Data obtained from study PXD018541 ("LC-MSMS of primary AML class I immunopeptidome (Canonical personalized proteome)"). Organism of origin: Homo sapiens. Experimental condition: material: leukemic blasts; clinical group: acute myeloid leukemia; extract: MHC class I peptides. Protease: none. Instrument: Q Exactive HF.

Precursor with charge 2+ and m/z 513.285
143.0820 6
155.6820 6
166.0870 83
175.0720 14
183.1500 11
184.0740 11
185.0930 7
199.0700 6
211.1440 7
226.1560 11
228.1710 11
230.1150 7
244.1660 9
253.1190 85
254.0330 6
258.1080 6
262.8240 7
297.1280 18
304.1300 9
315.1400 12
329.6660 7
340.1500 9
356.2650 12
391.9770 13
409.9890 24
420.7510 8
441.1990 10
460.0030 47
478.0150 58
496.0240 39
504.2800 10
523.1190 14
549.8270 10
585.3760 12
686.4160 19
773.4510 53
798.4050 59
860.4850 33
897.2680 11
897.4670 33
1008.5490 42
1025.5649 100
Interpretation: KVKTQTSSF (prob. 99%)
Modifications: none
Elemental formula: C45H76N12O15
Monoisotopic mass: 1024.5553 Da
Matched intensity: 58%
Cleavages seen: 7 of 8
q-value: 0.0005
Protein match: Chromodomain-helicase-DNA-binding protein 9 (CHD9, Q3L8U1)
Protein positions: 1586-1594
Stretches of unproven order: T4-Q5
Peaks accounted for:
y1 166.0870
internal SS 175.0720
b2-NH3 211.1440
b2 228.1710
internal TQ 230.1150
y2 253.1190
y3 340.1500
b3 356.2650
y4 441.1990
precursor-H2O²⁺ 504.2800
b5 585.3760
b6 686.4160
b7 773.4510
y7 798.4050
b8 860.4850
y8 897.4670
precursor 1025.5649